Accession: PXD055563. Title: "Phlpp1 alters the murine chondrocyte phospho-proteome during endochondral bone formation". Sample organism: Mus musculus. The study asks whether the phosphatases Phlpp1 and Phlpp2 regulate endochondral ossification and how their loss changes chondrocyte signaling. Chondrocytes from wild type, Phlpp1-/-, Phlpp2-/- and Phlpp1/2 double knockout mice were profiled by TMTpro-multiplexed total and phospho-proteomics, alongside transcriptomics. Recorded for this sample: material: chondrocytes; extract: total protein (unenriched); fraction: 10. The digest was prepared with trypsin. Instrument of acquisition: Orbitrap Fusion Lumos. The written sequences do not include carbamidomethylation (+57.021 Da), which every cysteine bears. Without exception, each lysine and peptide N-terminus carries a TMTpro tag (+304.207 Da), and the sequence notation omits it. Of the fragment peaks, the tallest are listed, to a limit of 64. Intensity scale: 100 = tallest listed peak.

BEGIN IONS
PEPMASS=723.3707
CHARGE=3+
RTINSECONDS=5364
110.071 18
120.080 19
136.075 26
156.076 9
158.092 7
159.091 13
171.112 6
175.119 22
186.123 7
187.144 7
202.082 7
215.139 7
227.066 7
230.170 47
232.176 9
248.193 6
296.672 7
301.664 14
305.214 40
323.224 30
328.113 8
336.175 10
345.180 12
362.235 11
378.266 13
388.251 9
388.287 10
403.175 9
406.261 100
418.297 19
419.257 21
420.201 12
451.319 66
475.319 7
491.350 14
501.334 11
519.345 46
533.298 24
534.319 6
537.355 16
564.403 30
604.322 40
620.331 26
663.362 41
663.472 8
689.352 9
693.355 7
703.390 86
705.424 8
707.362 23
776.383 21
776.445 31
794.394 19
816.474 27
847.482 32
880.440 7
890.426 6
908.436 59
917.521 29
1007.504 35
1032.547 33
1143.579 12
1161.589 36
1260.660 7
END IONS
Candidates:
1) NNSSSNVEDTIVALNMR, 99%
PTMs: only the fixed ones
Elemental formula: C82[13C]7H151N25[15N]2O33S
Matched intensity: 47%
Protein's organism: Mus musculus
Residues whose order the peaks leave open: A13-L14, N15-M16
Fragment assignments:
ion	m/z
y1-NH3	158.092
internal-VA	171.112
y1	175.119
internal-TI-CO	187.144
internal-NS	202.082
internal-TI	215.139
intact tag	305.214
y3-NH3	403.175
b1	419.257
y3	420.201
b2	533.298
y5	604.322
b3	620.331
b4-H2O	689.352
y6	703.390
b4	707.362
b5-H2O	776.383
b5	794.394
y7	816.474
a6	880.440
b6-H2O	890.426
b6	908.436
y8	917.521
b7	1007.504
y9	1032.547
y10-H2O	1143.579
y10	1161.589
y11	1260.660